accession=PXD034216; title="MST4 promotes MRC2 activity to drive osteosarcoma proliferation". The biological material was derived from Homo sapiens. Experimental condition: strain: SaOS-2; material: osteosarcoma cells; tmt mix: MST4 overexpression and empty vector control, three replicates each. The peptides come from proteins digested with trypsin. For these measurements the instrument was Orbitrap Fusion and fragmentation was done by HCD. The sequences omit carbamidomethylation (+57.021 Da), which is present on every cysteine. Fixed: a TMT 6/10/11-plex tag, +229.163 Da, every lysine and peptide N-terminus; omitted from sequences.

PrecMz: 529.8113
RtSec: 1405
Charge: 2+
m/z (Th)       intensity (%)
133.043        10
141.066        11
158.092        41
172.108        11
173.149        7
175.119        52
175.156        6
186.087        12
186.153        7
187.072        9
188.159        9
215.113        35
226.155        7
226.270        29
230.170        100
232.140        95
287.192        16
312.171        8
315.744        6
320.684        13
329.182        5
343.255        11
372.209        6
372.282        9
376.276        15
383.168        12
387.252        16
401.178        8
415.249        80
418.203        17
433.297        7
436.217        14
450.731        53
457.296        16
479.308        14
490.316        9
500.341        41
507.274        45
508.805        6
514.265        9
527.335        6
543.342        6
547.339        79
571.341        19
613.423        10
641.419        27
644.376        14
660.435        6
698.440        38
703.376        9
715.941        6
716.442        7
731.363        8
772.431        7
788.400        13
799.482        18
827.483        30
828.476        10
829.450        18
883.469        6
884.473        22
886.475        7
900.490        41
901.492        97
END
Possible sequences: {"GQIIGEGR": "very strong, 99%"}
Modified residues: only the fixed ones
Elemental formula: C42[13C]4H80N13[15N]O14
Monoisotopic mass: 1057.6083 Da
Precursor error: -0.2 ppm
Explained intensity: 47%
Bond coverage: 6 of 7
Protein match: Small ribosomal subunit protein uS5m (MRPS5, P82675)
Location: 129-136
Taxon: Homo sapiens
Fragment matches: y1-NH3 (158.092); y1 (175.119); y2-NH3 (215.113); whole tag (230.170); y2 (232.140); b1 (287.192); a2 (387.252); y4-NH3 (401.178); b2 (415.249); y4 (418.203); a3 (500.341); y5-NH3 (514.265); a4 (613.423); b4 (641.419); y6 (644.376); b5 (698.440); y7 (772.431); a6 (799.482); b6 (827.483)